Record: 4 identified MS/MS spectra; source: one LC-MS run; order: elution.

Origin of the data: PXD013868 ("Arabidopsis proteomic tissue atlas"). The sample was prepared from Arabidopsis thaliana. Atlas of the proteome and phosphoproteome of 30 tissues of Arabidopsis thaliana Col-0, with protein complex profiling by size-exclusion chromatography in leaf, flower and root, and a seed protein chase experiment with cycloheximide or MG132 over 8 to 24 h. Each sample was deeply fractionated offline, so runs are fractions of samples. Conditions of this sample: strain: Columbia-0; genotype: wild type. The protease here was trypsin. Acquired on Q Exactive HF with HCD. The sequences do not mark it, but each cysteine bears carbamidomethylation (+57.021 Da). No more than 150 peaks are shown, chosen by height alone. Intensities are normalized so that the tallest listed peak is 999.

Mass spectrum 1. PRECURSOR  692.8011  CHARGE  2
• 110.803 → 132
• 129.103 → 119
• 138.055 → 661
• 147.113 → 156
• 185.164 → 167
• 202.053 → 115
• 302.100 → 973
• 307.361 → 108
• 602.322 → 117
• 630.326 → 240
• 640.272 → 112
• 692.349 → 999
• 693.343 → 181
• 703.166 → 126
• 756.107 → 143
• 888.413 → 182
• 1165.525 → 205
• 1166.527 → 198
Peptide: AM(ox)NYEEPEWAK via the M+1 peak
Assignment confidence: probable
Competing matches: none close
Molecular formula: C61H86N14O21S; Calculated mass: 1382.5813 Da; Cleavages seen: 4 of 10; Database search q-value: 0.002; Order not fixed by the main ion series: A1-M2, N3-Y4, P7-A10
Interpreted peaks: 129.10 y1-H2O, 147.11 y1, 630.33 y5, 888.41 y7, 1165.53 y9, 1166.53 y9+i

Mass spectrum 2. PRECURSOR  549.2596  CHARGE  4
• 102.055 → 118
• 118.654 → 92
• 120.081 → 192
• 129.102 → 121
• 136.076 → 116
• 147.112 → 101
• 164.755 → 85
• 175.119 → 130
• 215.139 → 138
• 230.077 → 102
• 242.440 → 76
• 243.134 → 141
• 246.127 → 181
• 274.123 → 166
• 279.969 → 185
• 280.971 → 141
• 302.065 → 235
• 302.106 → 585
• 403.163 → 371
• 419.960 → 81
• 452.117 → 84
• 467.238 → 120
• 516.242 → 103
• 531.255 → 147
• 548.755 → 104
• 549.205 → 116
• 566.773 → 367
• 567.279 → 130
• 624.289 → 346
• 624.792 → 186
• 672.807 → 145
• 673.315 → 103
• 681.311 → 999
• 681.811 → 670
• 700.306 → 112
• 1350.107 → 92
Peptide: CLELDSINDAEEYHATRR via the M+2 peak
Assignment confidence: probable
Competing matches: none close
Molecular formula: C90H142N28O34S; Calculated mass: 2190.9964 Da; Cleavages seen: 8 of 17; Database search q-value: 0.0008; Order not fixed by the main ion series: C1-L2, D5-I7, E11-R17
Interpreted peaks: 102.06 E immonium, 136.08 Y immonium, 175.12 y1, 215.14 int(LE-CO), 230.08 int(ND), 243.13 int(LE), 246.13 a2, 274.12 b2, 403.16 b3, 516.24 b4, 531.26 y8^2, 548.76 parent^4, 566.77 y9^2, 567.28 y9^2+i, 624.29 y10^2, 624.79 y10^2+i, 672.81 y11-NH3^2, 681.31 y11^2, 681.81 y11^2+i, 700.31 b6-H2O

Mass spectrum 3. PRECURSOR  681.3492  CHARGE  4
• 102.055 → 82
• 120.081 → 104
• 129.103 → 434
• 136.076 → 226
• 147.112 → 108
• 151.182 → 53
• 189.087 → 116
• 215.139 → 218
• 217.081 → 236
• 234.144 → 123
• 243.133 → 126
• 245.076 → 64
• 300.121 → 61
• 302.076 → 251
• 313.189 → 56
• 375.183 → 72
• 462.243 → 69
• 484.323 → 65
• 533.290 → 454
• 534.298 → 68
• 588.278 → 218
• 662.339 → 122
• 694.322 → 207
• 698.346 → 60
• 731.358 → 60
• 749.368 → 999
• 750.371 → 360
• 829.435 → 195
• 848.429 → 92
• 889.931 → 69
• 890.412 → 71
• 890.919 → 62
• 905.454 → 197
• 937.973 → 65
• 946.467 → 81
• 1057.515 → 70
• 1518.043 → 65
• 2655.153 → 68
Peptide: IEKLESELDEVKECLGVSEAEVSK via the M+2 peak
Assignment confidence: probable
Competing matches: none close
Molecular formula: C115H194N28O45S; Calculated mass: 2719.3474 Da; Cleavages seen: 10 of 23; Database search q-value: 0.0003; Order not fixed by the main ion series: I1-E2, K3-E7, D9-L15, A20-V22
Interpreted peaks: 102.06 E immonium, 129.10 y1-H2O, 147.11 y1, 189.09 int(ES-CO), 215.14 a2, 217.08 int(ES), 234.14 y2, 243.13 b2, 245.08 int(DE), 375.18 y7^2, 533.29 y5, 534.30 y5+i, 662.34 y6, 731.36 y7-H2O, 749.37 y7, 750.37 y7+i, 829.44 b7, 848.43 y8, 889.93 y16^2, 905.45 y9, 946.47 y17^2

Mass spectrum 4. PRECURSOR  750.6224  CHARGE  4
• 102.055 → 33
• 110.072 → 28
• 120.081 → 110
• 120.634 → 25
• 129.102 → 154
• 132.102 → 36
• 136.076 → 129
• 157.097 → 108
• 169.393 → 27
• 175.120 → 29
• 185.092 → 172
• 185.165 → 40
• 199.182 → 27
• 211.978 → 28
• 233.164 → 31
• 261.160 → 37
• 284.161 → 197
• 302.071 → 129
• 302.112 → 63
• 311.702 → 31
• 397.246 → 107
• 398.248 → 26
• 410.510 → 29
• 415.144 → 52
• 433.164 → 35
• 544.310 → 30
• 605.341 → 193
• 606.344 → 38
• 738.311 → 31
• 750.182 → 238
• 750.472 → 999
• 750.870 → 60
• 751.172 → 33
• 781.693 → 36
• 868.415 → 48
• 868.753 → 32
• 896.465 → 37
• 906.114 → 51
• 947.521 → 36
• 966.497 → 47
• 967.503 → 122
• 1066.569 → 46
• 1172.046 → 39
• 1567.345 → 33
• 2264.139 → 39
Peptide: SPVIFIGTGEHM(ox)DEFEVFDVKPFVSR via the M+1 peak
Assignment confidence: probable
Competing matches: none close
Molecular formula: C138H204N32O41S; Calculated mass: 2997.4582 Da; Cleavages seen: 7 of 25; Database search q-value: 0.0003; Order not fixed by the main ion series: S1-P2, I6-F18, D19-K21, P22-S25
Interpreted peaks: 102.06 E immonium, 110.07 H immonium, 120.08 F immonium, 157.10 a2, 175.12 y1, 185.09 b2, 233.16 int(IF-CO), 261.16 int(IF), 284.16 b3, 397.25 b4, 398.25 b4+i, 544.31 b5, 605.34 y5, 606.34 y5+i, 947.52 y8